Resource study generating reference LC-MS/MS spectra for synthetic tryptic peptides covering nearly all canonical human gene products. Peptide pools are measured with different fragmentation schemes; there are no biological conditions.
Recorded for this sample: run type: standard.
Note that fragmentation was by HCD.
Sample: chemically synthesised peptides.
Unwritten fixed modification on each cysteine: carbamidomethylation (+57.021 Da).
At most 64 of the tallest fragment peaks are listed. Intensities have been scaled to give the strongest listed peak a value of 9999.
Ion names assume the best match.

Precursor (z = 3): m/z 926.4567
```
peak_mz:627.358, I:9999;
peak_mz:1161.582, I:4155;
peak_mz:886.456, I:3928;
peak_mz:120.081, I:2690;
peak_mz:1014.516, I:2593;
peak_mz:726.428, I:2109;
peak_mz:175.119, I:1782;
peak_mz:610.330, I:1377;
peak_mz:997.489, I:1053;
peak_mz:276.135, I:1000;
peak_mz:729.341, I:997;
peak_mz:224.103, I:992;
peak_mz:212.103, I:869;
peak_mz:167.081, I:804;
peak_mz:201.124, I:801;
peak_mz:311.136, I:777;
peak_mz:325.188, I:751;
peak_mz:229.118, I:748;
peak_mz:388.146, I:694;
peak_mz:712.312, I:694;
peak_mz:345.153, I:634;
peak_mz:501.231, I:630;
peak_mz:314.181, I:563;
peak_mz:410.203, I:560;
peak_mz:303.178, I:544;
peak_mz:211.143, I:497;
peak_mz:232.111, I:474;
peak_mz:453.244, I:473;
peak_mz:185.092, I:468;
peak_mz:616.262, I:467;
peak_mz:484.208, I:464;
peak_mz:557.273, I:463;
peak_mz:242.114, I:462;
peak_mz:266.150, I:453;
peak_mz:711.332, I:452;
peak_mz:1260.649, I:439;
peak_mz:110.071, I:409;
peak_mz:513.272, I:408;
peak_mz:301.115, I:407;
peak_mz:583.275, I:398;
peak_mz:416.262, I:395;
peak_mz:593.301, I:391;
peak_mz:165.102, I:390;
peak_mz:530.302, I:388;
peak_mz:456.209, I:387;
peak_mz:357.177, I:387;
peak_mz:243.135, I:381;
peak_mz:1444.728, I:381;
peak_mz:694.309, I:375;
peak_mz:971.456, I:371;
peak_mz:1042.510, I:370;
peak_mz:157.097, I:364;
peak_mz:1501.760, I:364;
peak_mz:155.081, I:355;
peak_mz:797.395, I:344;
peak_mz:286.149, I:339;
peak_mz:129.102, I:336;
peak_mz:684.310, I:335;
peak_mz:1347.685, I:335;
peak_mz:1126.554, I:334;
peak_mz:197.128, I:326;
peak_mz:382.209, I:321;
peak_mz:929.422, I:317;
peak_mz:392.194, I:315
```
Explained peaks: 175.12 y1, 303.18 y2, 416.26 y3, 530.30 y4, 627.36 y5, 314.18 y5^2+, 726.43 y6, 886.46 y7, 1014.52 y8, 1161.58 y9, 1260.65 y10, 1347.69 y11, 1444.73 y12, 1501.76 y13, 229.12 b2, 729.34 b7, 1042.51 b10, 286.15 y2-17, 513.27 y4-17, 610.33 y5-17, 997.49 y8-17, 583.28 b6-17, 711.33 b7-18, 712.31 b7-17, 201.12 a2, 155.08 internal GP, 157.10 internal PS-28, 167.08 internal PS-18, 185.09 internal PS, 197.13 internal VP, 212.10 internal PN, 224.10 internal SGP-18, 242.11 internal SGP, 243.14 internal EI, 276.14 internal FQ, 301.12 internal GNE, 325.19 internal PNL, 357.18 internal NEI, 388.15 internal SGNE, 453.24 internal PNLQ, 120.08 imm F
Shortlist:
1. LDLSGNEIEAFSGPSVFQCVPNLQR | 0.99
Molecular formula: C121H189N33O40S; Monoisotopic mass: 2776.3490 Da; Error: -0.3 ppm; Precursor neutral mass: 2776.348 Da; Stretches of unproven order: L1-D2, L3-E7, I8-A10, F11-S12